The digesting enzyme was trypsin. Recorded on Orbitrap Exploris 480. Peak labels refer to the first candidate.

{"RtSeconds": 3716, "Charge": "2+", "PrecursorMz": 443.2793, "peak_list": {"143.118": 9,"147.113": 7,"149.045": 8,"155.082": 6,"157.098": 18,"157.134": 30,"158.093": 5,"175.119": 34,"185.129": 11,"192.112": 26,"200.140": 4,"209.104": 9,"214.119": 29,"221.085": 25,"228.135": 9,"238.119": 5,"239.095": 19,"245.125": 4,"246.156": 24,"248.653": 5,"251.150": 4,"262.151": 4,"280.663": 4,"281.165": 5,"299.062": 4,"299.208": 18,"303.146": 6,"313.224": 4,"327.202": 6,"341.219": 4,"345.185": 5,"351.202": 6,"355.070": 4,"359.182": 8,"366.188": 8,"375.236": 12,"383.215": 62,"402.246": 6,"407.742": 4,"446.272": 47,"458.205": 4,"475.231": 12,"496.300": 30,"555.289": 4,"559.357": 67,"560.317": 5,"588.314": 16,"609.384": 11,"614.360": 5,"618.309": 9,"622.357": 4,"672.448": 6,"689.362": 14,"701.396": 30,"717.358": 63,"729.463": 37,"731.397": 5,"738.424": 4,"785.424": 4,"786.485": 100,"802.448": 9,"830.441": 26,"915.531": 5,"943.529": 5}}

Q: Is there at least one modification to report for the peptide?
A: The answer is no.

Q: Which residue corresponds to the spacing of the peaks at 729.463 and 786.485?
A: The residue mass of glycine (G) is 57.021, which matches the gap of 57.022.

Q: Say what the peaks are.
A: 157.10 [b2] | 158.09 [y1-NH3] | 175.12 [y1] | 214.12 [b3] | 228.14 [internal GGL] | 245.13 [y2-NH3] | 262.15 [y2] | 299.21 [a4] | 327.20 [b4] | 341.22 [internal GGLL] | 375.24 [y3] | 446.27 [y4] | 559.36 [y5] | 729.46 [y7] | 786.49 [y8]

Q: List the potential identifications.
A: VGGLLALSR, 99%